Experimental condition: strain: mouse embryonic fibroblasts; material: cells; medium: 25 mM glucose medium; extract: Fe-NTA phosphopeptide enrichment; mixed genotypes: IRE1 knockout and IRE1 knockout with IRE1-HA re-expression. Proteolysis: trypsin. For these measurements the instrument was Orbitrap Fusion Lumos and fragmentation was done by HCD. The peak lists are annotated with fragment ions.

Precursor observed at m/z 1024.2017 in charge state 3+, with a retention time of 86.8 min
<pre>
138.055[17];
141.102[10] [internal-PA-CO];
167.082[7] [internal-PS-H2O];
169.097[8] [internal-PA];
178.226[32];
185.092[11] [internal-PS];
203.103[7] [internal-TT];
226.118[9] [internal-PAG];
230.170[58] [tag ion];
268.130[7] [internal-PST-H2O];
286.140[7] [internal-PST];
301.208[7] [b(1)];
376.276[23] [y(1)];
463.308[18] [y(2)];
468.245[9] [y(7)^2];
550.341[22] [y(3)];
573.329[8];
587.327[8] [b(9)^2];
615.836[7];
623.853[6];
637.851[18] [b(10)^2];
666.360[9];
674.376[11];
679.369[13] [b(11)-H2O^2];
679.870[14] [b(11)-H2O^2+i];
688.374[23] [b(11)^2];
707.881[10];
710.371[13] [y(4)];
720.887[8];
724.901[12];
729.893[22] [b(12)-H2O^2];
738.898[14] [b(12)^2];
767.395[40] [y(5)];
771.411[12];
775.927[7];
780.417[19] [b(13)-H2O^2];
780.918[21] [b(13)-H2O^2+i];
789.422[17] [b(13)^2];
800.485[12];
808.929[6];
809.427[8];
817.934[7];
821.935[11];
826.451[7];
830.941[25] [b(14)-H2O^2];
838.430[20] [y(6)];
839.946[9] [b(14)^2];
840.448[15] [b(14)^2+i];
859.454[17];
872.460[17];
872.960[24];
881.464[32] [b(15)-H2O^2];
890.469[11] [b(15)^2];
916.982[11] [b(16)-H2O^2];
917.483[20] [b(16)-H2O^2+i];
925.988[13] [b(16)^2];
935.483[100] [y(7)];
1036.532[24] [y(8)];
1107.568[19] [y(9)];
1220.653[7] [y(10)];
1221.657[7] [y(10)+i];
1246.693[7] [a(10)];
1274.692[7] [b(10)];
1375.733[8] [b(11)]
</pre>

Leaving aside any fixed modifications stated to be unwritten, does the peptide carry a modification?
Yes, record a TMT 6/10/11-plex tag on the N-terminus, carbamidomethylation on C23 and a TMT 6/10/11-plex tag on K26.

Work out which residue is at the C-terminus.
Lysine (K).

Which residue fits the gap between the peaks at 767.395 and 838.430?
Gap of 71.035 observed, consistent with residue mass 71.037 for alanine (A).

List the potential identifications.
(tmt)-AQRPSTTTTTTTTTTALATPAGC(cam)SSK(tmt)
Match probability: 90%

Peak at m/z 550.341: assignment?
The ion y(3) gives the peak at m/z 550.341; it corresponds to the last 3 residues (SSK), charge 1+.